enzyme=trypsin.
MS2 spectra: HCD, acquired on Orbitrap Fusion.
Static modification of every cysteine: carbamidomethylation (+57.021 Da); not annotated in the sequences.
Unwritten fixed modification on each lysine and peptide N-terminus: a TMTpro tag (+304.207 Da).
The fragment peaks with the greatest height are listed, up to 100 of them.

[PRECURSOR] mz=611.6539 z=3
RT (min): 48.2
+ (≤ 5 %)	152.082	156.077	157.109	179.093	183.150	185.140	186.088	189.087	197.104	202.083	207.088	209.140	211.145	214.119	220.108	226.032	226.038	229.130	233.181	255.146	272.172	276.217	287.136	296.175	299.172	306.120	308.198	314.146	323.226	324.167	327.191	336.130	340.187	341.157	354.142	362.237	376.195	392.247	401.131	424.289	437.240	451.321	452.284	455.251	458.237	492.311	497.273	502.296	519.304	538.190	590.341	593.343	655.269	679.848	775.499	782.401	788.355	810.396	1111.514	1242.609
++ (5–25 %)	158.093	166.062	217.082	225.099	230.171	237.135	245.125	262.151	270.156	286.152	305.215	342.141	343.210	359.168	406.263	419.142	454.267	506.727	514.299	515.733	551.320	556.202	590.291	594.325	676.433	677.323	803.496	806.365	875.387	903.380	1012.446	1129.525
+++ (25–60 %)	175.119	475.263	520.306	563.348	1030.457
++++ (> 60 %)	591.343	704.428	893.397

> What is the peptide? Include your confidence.
TNALVHSESDVNSR
Posterior probability: 99%

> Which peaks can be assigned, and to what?
y1-H2O (157.109), y1-NH3 (158.093), y1 (175.119), internal NA (186.088), internal SE-CO (189.087), internal HS-CO (197.104), internal NS (202.083), internal HS-H2O (207.088), internal VH-CO (209.140), internal VN (214.119), internal SE (217.082), internal HS (225.099), y4-H2O++ (229.130), internal VH (237.135), y2-NH3 (245.125), y2 (262.151), y5-NH3++ (287.136), internal NAL (299.172), cleaved tag (305.215), internal VHS (324.167), internal HSE-H2O (336.130), internal HSE (354.142), y3-NH3 (359.168), y3 (376.195), b1 (406.263), internal SESD (419.142), y4-NH3 (458.237), y4 (475.263), a2 (492.311), b2-H2O (502.296), y9-H2O++ (506.727), b7++ (514.299), y9++ (515.733), b2 (520.306), a3 (563.348), y5 (590.291), b3 (591.343), a4 (676.433), y6 (677.323), b10++ (679.848), b4 (704.428), a5 (775.499), y7-H2O (788.355), b5 (803.496), y7 (806.365), y8-H2O (875.387), y8 (893.397), y9-H2O (1012.446), y9 (1030.457), y10-H2O (1111.514), y10 (1129.525), y11 (1242.609)